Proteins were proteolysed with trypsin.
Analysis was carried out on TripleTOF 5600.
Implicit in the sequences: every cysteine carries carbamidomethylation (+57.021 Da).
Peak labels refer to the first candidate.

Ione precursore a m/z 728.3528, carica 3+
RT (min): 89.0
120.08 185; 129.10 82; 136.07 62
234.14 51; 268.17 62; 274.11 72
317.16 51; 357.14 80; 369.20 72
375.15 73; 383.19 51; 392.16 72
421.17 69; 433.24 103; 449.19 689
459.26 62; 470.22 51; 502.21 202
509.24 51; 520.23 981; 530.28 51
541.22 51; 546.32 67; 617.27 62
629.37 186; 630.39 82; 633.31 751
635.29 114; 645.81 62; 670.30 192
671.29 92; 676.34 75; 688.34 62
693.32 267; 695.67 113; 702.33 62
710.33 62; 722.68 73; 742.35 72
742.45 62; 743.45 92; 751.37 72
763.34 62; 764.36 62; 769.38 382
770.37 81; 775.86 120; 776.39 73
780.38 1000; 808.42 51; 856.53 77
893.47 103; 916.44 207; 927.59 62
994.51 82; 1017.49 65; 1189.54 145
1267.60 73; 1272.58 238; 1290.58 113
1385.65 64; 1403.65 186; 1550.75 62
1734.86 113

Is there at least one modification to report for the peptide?
No.

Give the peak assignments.
392.16: y3 +CGR | 449.19: y4 +G | 520.23: y5 +A | 633.31: y6 +I | 317.16: y6 2+ | 780.38: y7 +F | 893.47: y8 +L | 994.51: y9 +T | 1267.60: y12 +TGD | 502.21: b4 | 670.30: b6 +PA | 769.38: b7 +V | 916.44: b8 +F | 1017.49: b9 +T | 509.24: b9 2+ | 1189.54: b11 +GD | 1290.58: b12 +T | 645.81: b12 2+ | 1403.65: b13 +L | 702.33: b13 2+ | 1550.75: b14 +F | 775.86: b14 2+ | 1734.86: b16 +IA | 375.15: y3-NH3 | 763.34: y7-NH3 | 751.37: b7-H2O | 1272.58: b12-H2O | 1385.65: b13-H2O | 722.68: precursor-NH3 3+ | 274.11: int(TGD) | 383.19: int(DPAV) | 421.17: int(FTGD) | 120.08: imm. F

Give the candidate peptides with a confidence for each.
KEEDPAVFTGDTLFIAGCGR [confident]